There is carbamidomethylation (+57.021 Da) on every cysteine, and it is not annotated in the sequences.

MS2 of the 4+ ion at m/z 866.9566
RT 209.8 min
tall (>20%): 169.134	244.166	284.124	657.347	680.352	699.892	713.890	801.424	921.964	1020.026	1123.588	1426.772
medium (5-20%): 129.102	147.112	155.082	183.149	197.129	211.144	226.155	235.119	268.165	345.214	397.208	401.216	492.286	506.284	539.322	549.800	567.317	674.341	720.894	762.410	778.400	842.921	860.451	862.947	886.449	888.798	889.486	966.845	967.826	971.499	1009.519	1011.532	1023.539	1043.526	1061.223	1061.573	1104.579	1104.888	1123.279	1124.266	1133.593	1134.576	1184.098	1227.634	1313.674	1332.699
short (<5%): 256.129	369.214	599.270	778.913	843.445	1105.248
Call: PGELGLPHPLSTGGLPVASEDGALRAPESQSVTPK
ID confidence: 0.99
Modifications: none
Chemical formula: C151H246N42O51
Calculated mass: 3463.7947 Da
Mass error: +0.7 ppm
Bond coverage: 20 of 34
From protein: Solute carrier family 41 member 3 (SLC41A3, Q96GZ6)
Residues: 17-51
Protein's organism: Homo sapiens
Measured neutral mass: 3463.797 Da
Order not shown by the fragments: P1-G2, G5-L6, P7-H8, P9-L10, T12-G14, G22-L24, A26-V32
Marked peaks: 1020.026 -> y20^2; 680.352 -> y20^3; 921.964 -> y18^2; 244.166 -> y2; 284.124 -> b3; 657.347 -> b14^2; 801.424 -> b8; 1426.772 -> b15; 713.890 -> b15^2; 169.134 -> int(PV-28); 155.082 -> b2; 971.499 -> y19^2; 397.208 -> b4; 1227.634 -> y25^2; 1023.539 -> y31^3; 1332.699 -> y27^2; 886.449 -> y17^2; 966.845 -> y29^3; 720.894 -> y14^2; 197.129 -> int(PV); 567.317 -> b6; 1133.593 -> b24^2; 888.798 -> y27^3; 235.119 -> int(PH); 345.214 -> y3; 1061.223 -> y32^3; 1313.674 -> b14; 506.284 -> b10^2; 1184.098 -> y24^2; 129.102 -> y1-18; 762.410 -> b16^2; 778.400 -> y15^2; 401.216 -> b8^2; 226.155 -> y2-18; 147.112 -> y1; 268.165 -> int(GLP); 183.149 -> int(LP-28); 211.144 -> int(LP); 539.322 -> a6; 842.921 -> y16^2; 1043.526 -> y10; 549.800 -> b11^2; 369.214 -> a4; 256.129 -> a3; 599.270 -> int(PVASED)

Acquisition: Taxonomy: Homo sapiens. Protease: trypsin. Fragmentation used: HCD.